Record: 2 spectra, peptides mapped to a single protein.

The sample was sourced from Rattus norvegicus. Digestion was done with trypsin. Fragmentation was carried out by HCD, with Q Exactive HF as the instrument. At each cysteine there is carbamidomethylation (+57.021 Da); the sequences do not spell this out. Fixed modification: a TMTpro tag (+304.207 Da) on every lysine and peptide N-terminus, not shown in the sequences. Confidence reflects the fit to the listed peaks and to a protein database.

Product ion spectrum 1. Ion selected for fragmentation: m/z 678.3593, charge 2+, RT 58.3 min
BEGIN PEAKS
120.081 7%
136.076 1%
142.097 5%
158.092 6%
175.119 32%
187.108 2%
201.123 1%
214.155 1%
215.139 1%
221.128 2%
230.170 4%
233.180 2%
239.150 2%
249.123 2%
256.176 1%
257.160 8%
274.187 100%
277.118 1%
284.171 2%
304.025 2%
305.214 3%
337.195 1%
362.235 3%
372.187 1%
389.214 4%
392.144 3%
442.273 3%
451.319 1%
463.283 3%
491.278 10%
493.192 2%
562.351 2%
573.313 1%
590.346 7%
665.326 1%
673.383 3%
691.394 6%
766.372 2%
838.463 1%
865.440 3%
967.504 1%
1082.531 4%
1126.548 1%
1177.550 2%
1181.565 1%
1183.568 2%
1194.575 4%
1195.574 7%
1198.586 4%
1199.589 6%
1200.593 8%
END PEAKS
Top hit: GEVTFEDVR
Reliability: 99%
Close rivals: none found
Fragment matches: 120.081: immonium F, 158.092: y1-17, 175.119: y1, 201.123: internal-VT, 221.128: internal-TF-28, 249.123: internal-TF, 256.176: y2-18, 257.160: y2-17, 274.187: y2, 277.118: internal-FE, 305.214: whole tag, 362.235: b1, 372.187: y3-17, 389.214: y3, 392.144: internal-FED, 463.283: a2, 491.278: b2, 493.192: internal-TFED, 562.351: a3, 590.346: b3, 665.326: y5, 673.383: b4-18, 691.394: b4, 766.372: y6, 838.463: b5, 865.440: y7, 967.504: b6, 1082.531: b7

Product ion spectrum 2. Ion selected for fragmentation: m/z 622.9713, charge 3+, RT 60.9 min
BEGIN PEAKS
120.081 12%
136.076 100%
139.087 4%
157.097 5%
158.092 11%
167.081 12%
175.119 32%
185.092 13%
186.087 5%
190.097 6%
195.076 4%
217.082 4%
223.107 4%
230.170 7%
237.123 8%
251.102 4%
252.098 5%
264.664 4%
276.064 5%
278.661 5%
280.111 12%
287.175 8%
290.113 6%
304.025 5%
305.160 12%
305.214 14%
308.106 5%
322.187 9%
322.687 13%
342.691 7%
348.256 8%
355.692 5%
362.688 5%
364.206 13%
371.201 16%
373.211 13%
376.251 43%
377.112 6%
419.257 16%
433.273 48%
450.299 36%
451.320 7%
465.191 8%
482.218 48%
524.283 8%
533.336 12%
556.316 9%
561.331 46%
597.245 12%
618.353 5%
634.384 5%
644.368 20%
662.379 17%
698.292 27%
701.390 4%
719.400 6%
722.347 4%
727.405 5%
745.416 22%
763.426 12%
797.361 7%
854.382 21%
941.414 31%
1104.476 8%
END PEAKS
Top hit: AGQTTYSGVTDCFR
Reliability: 99%
Close rivals: none found
Fragment matches: 120.081: immonium F, 136.076: immonium Y, 157.097: internal-GV, 158.092: y1-17, 175.119: y1, 186.087: internal-GQ, 217.082: internal-TD, 223.107: internal-YS-28, 251.102: internal-YS, 276.064: internal-DC, 280.111: internal-CF-28, 305.160: y2-17, 305.214: whole tag, 308.106: internal-CF, 322.187: y2, 348.256: a1, 376.251: b1, 377.112: internal-TDC, 433.273: b2, 465.191: y3-17, 482.218: y3, 533.336: a3, 561.331: b3, 597.245: y4, 634.384: a4, 644.368: b4-18, 662.379: b4, 698.292: y5, 745.416: b5-18, 763.426: b5, 797.361: y6, 854.382: y7, 941.414: y8, 1104.476: y9

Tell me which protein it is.
Electrogenic aspartate/glutamate antiporter SLC25A13, mitochondrial (Slc25a13, F1LZW6).

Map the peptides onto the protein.
GEVTFEDVR (105-113), AGQTTYSGVTDCFR (555-568).

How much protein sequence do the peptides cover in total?
23/676 residues (3%).